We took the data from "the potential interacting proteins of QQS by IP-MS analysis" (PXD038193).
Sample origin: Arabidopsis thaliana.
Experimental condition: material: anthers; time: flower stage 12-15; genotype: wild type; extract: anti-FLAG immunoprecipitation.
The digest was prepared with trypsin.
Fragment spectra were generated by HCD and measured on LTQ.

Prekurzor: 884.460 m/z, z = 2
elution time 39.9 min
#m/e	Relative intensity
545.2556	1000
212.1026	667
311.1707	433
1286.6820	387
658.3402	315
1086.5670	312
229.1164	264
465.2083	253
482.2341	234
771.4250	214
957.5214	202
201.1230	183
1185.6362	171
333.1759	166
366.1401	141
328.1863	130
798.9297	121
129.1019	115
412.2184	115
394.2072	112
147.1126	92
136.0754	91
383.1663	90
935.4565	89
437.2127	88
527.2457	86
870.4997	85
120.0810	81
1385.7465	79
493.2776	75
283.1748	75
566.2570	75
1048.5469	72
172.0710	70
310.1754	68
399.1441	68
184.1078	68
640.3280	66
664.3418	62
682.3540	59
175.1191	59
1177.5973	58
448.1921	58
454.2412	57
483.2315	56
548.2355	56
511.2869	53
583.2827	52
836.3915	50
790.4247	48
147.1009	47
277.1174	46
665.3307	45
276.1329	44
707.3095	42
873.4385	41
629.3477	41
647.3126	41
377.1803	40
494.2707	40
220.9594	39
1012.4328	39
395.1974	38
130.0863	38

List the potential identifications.
GNPNVTVESVILPDGEK [very strong]

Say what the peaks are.
* 545.2556 = y5
* 212.1026 = internal NP
* 311.1707 = internal PNV
* 1286.6820 = y12
* 658.3402 = y6
* 1086.5670 = y10
* 229.1164 = internal VE
* 465.2083 = b5-NH3
* 482.2341 = b5
* 771.4250 = y7
* 957.5214 = y9
* 201.1230 = internal VT
* 1185.6362 = y11
* 333.1759 = y3
* 366.1401 = b4-NH3
* 798.9297 = y15^2
* 129.1019 = y1-H2O
* 412.2184 = internal PNVT
* 147.1126 = y1
* 383.1663 = b4
* 527.2457 = y5-H2O
* 870.4997 = y8
* 1385.7465 = y13
* 566.2570 = b6-NH3
* 172.0710 = b2
* 184.1078 = internal NP-CO
* 640.3280 = y6-H2O
* 664.3418 = b7-H2O
* 682.3540 = b7
* 454.2412 = a5
* 511.2869 = internal PNVTV
* 583.2827 = b6
* 665.3307 = b7-NH3
* 130.0863 = y1-NH3